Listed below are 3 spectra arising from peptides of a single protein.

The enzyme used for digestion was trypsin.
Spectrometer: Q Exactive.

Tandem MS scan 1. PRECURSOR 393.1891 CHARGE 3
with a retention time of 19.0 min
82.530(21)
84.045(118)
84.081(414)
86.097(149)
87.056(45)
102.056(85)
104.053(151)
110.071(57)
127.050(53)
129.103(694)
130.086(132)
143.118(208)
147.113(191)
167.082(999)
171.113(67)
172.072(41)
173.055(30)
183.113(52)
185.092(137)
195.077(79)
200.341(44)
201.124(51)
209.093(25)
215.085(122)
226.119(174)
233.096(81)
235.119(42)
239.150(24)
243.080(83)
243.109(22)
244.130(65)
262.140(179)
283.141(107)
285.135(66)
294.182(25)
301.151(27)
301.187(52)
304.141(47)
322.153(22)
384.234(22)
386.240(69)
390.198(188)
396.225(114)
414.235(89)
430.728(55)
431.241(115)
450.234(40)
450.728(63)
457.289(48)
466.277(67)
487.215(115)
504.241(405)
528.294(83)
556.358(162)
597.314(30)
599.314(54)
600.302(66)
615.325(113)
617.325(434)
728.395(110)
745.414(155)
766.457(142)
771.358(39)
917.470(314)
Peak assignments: [(147.113, "y1"), (262.140, "y2"), (390.198, "y4"), (504.241, "y5"), (617.325, "y6"), (745.414, "y7"), (430.728, "y8++"), (917.470, "y9"), (129.103, "y1-H2O"), (130.086, "y1-NH3"), (244.130, "y2-H2O"), (487.215, "y5-NH3"), (599.314, "y6-H2O"), (600.302, "y6-NH3"), (728.395, "y7-NH3"), (450.234, "y9-H2O++"), (450.728, "y9-NH3++"), (243.080, "b2-H2O"), (102.056, "a1"), (233.096, "a2"), (243.109, "int. NGA"), (301.151, "int. GDK"), (414.235, "int. GDKI"), (84.045, "imm. E-H2O"), (84.081, "imm. K-NH3"), (86.097, "imm. L/I"), (87.056, "imm. N"), (104.053, "imm. M")]
Likeliest peptide: EMGDKINGADK
Est. probability: 99%
Alternatives: none in contention

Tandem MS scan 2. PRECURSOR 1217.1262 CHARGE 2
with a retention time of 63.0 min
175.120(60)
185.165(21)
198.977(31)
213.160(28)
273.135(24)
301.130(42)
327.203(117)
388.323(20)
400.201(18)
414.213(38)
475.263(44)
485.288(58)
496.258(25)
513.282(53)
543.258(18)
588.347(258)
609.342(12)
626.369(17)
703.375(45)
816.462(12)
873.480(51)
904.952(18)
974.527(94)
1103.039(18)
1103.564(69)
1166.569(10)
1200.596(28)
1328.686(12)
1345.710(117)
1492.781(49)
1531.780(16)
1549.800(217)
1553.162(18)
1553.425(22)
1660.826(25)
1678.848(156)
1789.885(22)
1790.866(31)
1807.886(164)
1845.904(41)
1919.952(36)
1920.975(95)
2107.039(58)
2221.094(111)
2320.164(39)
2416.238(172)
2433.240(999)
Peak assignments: [(175.120, "y1"), (475.263, "y4"), (588.347, "y5"), (703.375, "y6"), (816.462, "y7"), (873.480, "y8"), (974.527, "y9"), (1103.564, "y10"), (1345.710, "y12"), (1492.781, "y13"), (1549.800, "y14"), (1678.848, "y15"), (1807.886, "y16"), (1920.975, "y17"), (2107.039, "y18"), (2221.094, "y19"), (2320.164, "y20"), (213.160, "b2"), (327.203, "b3"), (513.282, "b4"), (626.369, "b5"), (1845.904, "b16"), (1200.596, "y11-NH3"), (1328.686, "y12-NH3"), (1531.780, "y14-H2O"), (1660.826, "y15-H2O"), (1789.885, "y16-H2O"), (1790.866, "y16-NH3"), (496.258, "b4-NH3"), (609.342, "b5-NH3"), (185.165, "a2"), (485.288, "a4"), (2433.240, "precursor"), (273.135, "int. NW-CO"), (301.130, "int. NW"), (400.201, "int. VNW"), (414.213, "int. NWL"), (543.258, "int. NWLE")]
Likeliest peptide: IVNWLEEGFKNETGIDLGKDR
Est. probability: 99%
Alternatives: none in contention

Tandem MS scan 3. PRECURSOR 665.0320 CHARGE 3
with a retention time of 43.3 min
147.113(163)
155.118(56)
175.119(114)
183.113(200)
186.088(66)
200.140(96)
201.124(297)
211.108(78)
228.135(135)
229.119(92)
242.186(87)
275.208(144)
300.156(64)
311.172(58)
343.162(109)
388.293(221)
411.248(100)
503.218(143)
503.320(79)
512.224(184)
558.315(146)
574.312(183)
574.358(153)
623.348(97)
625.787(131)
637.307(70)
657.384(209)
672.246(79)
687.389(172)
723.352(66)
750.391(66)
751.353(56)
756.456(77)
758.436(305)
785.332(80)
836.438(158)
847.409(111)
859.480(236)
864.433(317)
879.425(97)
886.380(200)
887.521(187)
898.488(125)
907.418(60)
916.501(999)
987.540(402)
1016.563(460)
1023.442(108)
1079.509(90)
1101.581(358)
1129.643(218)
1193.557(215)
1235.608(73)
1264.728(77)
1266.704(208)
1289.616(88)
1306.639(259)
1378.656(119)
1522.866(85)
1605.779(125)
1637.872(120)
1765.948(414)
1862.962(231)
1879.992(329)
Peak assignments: [(147.113, "y1"), (275.208, "y2"), (388.293, "y3"), (503.320, "y4"), (574.358, "y5"), (887.521, "y8"), (1016.563, "y9"), (1129.643, "y10"), (1266.704, "y11"), (1522.866, "y13"), (1637.872, "y14"), (1765.948, "y16"), (1879.992, "y17"), (228.135, "b2"), (864.433, "b8"), (1235.608, "b11"), (1306.639, "b12"), (1605.779, "b15"), (1862.962, "y17-NH3"), (211.108, "b2-NH3"), (847.409, "b8-NH3"), (1289.616, "b12-NH3"), (200.140, "a2"), (836.438, "a8"), (201.124, "int. DL-CO"), (229.119, "int. DL"), (242.186, "int. LK"), (300.156, "int. IAD")]
Likeliest peptide: INGADKQHIEEAIADLKK
Est. probability: 99%
Alternatives: none in contention
Probable second peptide in the scan: HHAVIVVAEGAGQDIMESK/3 at m/z 664.34, with b5 558.315, b6 657.384, b7 756.456, y8 907.418

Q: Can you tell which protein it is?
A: Chaperone protein DnaK (dnaK, A0A0B7GVT9, Treponema phagedenis).

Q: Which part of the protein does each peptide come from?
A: IVNWLEEGFKNETGIDLGKDR (230-250), EMGDKINGADK (546-556), INGADKQHIEEAIADLKK (551-568).

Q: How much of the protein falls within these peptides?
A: Covered residues: 44/637 (7%).